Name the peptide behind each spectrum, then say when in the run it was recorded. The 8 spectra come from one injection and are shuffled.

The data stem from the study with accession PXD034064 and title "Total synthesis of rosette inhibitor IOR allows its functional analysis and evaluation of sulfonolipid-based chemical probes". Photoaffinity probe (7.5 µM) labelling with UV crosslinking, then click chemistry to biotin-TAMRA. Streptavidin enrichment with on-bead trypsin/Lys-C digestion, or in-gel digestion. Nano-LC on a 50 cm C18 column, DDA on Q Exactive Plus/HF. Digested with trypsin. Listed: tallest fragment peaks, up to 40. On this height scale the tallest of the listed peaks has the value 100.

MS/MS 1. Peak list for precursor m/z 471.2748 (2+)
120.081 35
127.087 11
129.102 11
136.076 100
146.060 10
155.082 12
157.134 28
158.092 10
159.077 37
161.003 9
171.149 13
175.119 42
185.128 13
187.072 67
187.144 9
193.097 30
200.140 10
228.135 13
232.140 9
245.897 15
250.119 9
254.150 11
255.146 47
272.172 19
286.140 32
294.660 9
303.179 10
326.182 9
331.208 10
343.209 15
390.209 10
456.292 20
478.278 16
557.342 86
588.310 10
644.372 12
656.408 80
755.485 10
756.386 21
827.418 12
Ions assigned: 557.342 = y5 | 656.408 = y6 | 187.072 = b2 | 255.146 = y2-NH3 | 175.119 = y1 | 159.077 = a2 | 286.140 = b3 | 157.134 = int. LA-CO | 456.292 = y4 | 272.172 = y2 | 343.209 = y3 | 185.128 = int. LA | 755.485 = y7 | 158.092 = y1-NH3 | 326.182 = y3-NH3
Assignment: DAVVTLAPR, high
Eluted at 49.3 min

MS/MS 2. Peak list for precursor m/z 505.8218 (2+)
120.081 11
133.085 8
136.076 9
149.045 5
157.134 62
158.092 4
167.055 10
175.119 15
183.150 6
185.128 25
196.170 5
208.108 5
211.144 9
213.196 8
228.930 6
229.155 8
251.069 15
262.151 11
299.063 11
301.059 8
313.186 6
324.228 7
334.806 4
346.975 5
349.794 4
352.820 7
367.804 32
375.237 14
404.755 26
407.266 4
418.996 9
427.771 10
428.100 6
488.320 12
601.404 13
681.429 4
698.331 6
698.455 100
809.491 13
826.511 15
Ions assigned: 698.455 = y6 | 157.134 = a2 | 404.755 = y7-H2O^2 | 185.128 = b2 | 175.119 = y1 | 826.511 = y7 | 375.237 = y3 | 809.491 = y7-NH3 | 601.404 = y5 | 488.320 = y4 | 262.151 = y2 | 211.144 = int. PL | 324.228 = int. PLL | 183.150 = int. PL-CO | 313.186 = b3 | 158.092 = y1-NH3 | 681.429 = y6-NH3
Assignment: AIQPLLLSR, high
Eluted at 59.6 min

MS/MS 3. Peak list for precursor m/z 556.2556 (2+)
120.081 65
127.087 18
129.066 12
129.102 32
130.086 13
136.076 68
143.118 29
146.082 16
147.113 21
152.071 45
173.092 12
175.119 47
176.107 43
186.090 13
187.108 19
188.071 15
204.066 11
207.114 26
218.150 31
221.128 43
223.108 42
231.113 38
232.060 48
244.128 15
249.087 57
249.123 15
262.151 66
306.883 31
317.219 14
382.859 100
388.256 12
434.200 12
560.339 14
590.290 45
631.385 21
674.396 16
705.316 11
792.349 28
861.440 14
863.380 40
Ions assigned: 262.151 = y2 | 120.081 = immonium F | 175.119 = y1 | 590.290 = y6 | 221.128 = a2 | 863.380 = y9 | 231.113 = b2-H2O | 792.349 = y8 | 249.123 = b2 | 434.200 = y4 | 705.316 = y7
Assignment: FTASDGVGDSR, high
Eluted at 27.8 min

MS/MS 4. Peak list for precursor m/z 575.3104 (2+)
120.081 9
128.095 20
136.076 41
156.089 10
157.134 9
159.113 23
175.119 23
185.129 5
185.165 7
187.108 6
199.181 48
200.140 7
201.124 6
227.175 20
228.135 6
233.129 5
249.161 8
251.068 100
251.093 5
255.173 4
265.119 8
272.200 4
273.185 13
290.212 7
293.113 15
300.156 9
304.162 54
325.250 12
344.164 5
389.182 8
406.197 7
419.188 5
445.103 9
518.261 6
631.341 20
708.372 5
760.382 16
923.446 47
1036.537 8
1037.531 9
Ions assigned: 304.162 = y2 | 199.181 = a2 | 923.446 = y7 | 136.076 = immonium Y | 175.119 = y1 | 227.175 = b2 | 631.341 = y5 | 760.382 = y6 | 293.113 = int. YE | 1037.531 = y8 M+1 | 1036.537 = y8 | 265.119 = int. YE-CO | 406.197 = int. LYE | 518.261 = y4 | 419.188 = y3
Assignment: ILYELVDER, high
Eluted at 60.5 min

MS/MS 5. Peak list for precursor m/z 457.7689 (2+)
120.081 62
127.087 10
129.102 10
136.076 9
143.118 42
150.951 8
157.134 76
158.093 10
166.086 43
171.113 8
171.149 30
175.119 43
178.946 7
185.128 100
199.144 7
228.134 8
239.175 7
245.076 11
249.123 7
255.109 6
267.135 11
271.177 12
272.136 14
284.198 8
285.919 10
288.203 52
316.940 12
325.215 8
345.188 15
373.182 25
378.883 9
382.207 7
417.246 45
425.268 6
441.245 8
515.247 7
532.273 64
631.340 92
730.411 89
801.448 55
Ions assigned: 185.128 = b2 | 631.340 = y5 | 730.411 = y6 | 157.134 = a2 | 532.273 = y4 | 801.448 = y7 | 288.203 = y2 | 417.246 = y3 | 175.119 = y1 | 143.118 = int. AV-CO | 171.149 = int. VV-CO | 271.177 = y2-NH3 | 245.076 = int. DE | 158.093 = y1-NH3 | 171.113 = int. AV | 284.198 = b3 | 199.144 = int. VV | 515.247 = y4-NH3
Assignment: LAVVDELR, high
Eluted at 53.9 min

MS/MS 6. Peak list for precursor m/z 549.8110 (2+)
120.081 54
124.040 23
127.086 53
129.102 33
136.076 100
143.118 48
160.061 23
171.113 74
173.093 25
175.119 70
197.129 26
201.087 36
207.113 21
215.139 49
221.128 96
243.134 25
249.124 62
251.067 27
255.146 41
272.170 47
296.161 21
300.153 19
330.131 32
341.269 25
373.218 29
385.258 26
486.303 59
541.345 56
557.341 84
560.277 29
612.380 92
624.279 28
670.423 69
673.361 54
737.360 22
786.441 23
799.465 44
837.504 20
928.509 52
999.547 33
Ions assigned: 557.341 = y5 | 171.113 = b2 | 175.119 = y1 | 670.423 = y6 | 486.303 = y4 | 928.509 = y8 | 143.118 = a2 | 272.170 = y2 | 799.465 = y7 | 255.146 = y2-NH3 | 999.547 = y9 | 330.131 = int. AEE | 373.218 = y3 | 300.153 = b3
Assignment: VAEELALTPR, high
Eluted at 50.6 min

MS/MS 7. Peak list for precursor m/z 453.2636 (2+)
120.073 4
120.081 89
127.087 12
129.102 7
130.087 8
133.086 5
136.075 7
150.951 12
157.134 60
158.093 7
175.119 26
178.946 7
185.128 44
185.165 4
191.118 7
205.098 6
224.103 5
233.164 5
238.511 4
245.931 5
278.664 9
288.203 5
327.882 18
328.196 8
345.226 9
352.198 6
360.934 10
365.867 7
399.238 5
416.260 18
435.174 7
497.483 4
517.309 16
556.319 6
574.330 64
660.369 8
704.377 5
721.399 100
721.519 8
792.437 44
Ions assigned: 721.399 = y7 | 120.081 = immonium F | 574.330 = y6 | 157.134 = a2 | 792.437 = y8 | 185.128 = b2 | 175.119 = y1 | 416.260 = y4 | 517.309 = y5 | 345.226 = y3 | 278.664 = y6-H2O^2 | 328.196 = y3-NH3 | 158.093 = y1-NH3 | 352.198 = y7-H2O^2 | 556.319 = y6-H2O | 205.098 = int. FG | 288.203 = y2 | 399.238 = y4-NH3 | 704.377 = y7-NH3
Assignment: IAFGTAGLR, high
Eluted at 51.9 min

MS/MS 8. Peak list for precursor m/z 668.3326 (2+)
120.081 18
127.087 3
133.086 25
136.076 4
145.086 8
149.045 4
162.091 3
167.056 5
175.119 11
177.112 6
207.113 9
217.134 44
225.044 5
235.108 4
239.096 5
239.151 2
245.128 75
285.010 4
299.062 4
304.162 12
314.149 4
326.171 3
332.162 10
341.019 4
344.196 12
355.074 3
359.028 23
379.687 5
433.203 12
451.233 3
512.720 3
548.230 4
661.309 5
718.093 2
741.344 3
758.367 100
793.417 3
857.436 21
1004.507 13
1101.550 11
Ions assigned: 758.367 = y6 | 245.128 = int. PF | 217.134 = int. PF-CO | 857.436 = y7 | 120.081 = immonium F | 1004.507 = y8 | 344.196 = int. PFV | 433.203 = y3 | 304.162 = y2 | 1101.550 = y9 | 175.119 = y1 | 332.162 = b3 | 207.113 = a2 | 379.687 = y6^2 | 661.309 = y5 | 548.230 = y4 | 314.149 = b3-H2O | 235.108 = b2 | 741.344 = y6-NH3 | 326.171 = int. PLD
Assignment: FSPFVPLDEER, high
Eluted at 69.3 min